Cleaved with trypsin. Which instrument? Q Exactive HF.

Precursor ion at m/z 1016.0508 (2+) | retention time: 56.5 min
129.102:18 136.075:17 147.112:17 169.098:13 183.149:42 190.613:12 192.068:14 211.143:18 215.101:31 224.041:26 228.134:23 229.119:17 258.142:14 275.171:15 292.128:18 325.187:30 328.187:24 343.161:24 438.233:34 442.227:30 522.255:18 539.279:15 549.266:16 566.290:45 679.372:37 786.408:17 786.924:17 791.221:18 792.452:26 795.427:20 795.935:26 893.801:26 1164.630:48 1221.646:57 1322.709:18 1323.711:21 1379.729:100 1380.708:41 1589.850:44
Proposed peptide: VDLNPIGTGPFQLLQYQK
Probability correct: 99%
Modifications: none | Explained intensity: 84% | Bonds covered: 14 of 17 | Observed mass: 2030.087 Da | Residues the ladder does not order: V1-D2, P10-Q12
Ion assignments:
1379.729: y12
1221.646: y10
1164.630: y9
566.290: y4
1589.850: y14
183.149: PI-CO internal
679.372: y5
438.233: y3
215.101: b2
325.187: LNP internal
442.227: b4
792.452: y6
795.935: y14++ iso1
328.187: b3
343.161: DLN internal
228.134: LN internal
1323.711: y11 iso1
795.427: y14++
292.128: QY internal
1322.709: y11
211.143: PI internal
522.255: b5-NH3
129.102: y1-H2O
147.112: y1
136.075: immonium Y
786.924: y14-NH3++
229.119: DL internal
549.266: y4-NH3
275.171: y2
539.279: b5
258.142: y2-NH3